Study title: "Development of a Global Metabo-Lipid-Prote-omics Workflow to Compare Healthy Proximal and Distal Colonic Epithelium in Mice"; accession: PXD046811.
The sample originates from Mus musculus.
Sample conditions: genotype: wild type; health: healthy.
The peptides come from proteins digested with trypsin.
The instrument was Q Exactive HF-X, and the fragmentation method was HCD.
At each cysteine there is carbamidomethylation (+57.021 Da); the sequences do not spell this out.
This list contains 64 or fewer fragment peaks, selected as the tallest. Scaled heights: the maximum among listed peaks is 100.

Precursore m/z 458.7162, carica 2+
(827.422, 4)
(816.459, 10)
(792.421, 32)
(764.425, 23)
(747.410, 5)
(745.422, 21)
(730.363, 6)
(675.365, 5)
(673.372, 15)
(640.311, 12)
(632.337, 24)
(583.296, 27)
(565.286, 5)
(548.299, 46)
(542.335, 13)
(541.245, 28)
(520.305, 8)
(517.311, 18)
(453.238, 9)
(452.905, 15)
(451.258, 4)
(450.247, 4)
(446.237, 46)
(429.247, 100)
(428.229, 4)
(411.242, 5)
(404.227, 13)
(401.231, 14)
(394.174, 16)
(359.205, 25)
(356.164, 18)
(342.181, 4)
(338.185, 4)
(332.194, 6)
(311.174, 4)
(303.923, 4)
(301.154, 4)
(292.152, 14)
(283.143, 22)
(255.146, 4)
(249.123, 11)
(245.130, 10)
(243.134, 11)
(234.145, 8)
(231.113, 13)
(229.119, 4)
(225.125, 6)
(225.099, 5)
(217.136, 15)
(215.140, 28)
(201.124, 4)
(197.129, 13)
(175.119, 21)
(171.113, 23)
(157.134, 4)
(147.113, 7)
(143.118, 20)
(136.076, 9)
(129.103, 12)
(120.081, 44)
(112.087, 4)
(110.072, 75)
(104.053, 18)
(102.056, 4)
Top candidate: EFVFCSK
Probability: 90%
Lower-ranked matches: none
Theoretical neutral mass: 915.4160 Da | Error: +2.0 ppm | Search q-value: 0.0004 | Source protein: Large ribosomal subunit protein bL35m (Mrpl35, Q9CQL6) | Location: 146-152 | Organism: Mus musculus | Precursor neutral mass: 915.418 Da | Order not fixed by the main ion series: E1-F2
Identified fragments: a1 102.056, immonium F 120.081, y1-H2O 129.103, y1 147.113, y2 234.145, a2 249.123, y3 394.174, y4 541.245, y5 640.311
Likely co-fragmented peptide: RPFFPFHSPSR (3+, m/z 458.91): y1 175.119, y3 359.205, b3 401.231, y4 446.237, b4 548.299, y5 583.296, y6 730.363, b6 792.421, y7 827.422